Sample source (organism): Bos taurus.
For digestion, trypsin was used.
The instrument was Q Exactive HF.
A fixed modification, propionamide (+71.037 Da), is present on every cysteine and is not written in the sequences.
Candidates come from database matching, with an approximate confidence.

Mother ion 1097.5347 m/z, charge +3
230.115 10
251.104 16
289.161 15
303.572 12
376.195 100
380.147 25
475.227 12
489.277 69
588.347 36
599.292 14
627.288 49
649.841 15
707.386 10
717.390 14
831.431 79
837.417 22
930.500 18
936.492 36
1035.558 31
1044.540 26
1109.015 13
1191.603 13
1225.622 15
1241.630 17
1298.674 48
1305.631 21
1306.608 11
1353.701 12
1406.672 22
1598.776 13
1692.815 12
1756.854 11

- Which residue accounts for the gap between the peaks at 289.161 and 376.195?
  Gap of 87.034 observed, consistent with residue mass 87.032 for serine (S).

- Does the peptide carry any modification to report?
  Yes, list oxidation to kynurenine on W10 and oxidation on M20.

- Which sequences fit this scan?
  1. LNDHFPLVVW[+3.9949]QTGSGTQTNM[+15.9949]NVNEVISNR (0.90)

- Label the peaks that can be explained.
  230.115 int QT; 289.161 y2; 376.195 y3; 489.277 y4; 588.347 y5; 599.292 a5; 627.288 b5; 717.390 y6; 831.431 y7; 837.417 b7; 930.500 y8; 936.492 b8; 1035.558 b9; 1044.540 y9; 1225.622 b10; 1241.630 y11-64; 1305.631 y11; 1353.701 b11; 1406.672 y12; 1598.776 b14; 1692.815 y15; 1756.854 b16

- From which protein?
  Fumarate hydratase, mitochondrial (FH, Q148D3), residues 132 to 160.

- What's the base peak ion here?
  Ion: y3. m/z: 376.195. Corresponds to the last 3 residues (SNR), charge 1+.

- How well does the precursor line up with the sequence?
  The mass error is +1.1 ppm, as the calculated m/z is 1097.5335.